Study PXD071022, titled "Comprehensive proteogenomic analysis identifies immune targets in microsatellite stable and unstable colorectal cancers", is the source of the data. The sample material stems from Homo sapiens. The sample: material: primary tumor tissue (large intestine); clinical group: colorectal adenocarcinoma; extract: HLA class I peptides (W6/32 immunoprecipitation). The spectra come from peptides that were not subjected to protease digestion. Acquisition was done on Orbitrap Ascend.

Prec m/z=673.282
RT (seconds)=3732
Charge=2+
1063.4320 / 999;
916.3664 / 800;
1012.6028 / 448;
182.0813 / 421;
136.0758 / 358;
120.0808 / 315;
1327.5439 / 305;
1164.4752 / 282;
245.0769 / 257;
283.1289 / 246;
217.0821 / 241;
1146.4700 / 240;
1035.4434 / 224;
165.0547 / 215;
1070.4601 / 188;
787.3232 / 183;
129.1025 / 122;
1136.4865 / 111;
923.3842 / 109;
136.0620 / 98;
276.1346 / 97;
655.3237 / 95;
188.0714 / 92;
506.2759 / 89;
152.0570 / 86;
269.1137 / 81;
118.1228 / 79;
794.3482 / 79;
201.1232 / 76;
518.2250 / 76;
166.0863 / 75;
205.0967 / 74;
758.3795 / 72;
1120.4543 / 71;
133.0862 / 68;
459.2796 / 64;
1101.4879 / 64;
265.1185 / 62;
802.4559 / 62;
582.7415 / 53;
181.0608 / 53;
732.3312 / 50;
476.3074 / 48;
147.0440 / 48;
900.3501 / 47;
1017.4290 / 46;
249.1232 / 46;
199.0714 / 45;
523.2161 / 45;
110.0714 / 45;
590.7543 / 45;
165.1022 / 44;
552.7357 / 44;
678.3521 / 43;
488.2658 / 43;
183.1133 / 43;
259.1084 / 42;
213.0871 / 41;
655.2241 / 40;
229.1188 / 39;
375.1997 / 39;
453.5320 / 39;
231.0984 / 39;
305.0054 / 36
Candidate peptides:
#1 DEVDRGDEFTY [99%]
Modified residues: none | Calculated monoisotopic mass: 1344.5470 Da | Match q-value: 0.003 | Source protein: E3 ubiquitin-protein ligase UHRF2 (UHRF2, Q96PU4) | Residues: 497-507 | Organism: Homo sapiens | Precursor neutral mass: 1344.549 Da | Residues the ladder does not order: D1-E2, V3-D7
Peak assignments:
- 120.0808: imm F
- 136.0758: imm Y
- 182.0813: y1
- 201.1232: internal-EV-CO
- 217.0821: a2
- 229.1188: internal-EV
- 245.0769: b2
- 249.1232: internal-FT
- 265.1185: y2-H2O
- 283.1289: y2
- 523.2161: b9-H2O²⁺
- 582.7415: b10²⁺
- 787.3232: b7
- 916.3664: b8
- 1035.4434: a9
- 1063.4320: b9
- 1101.4879: y9
- 1136.4865: a10
- 1146.4700: b10-H2O
- 1164.4752: b10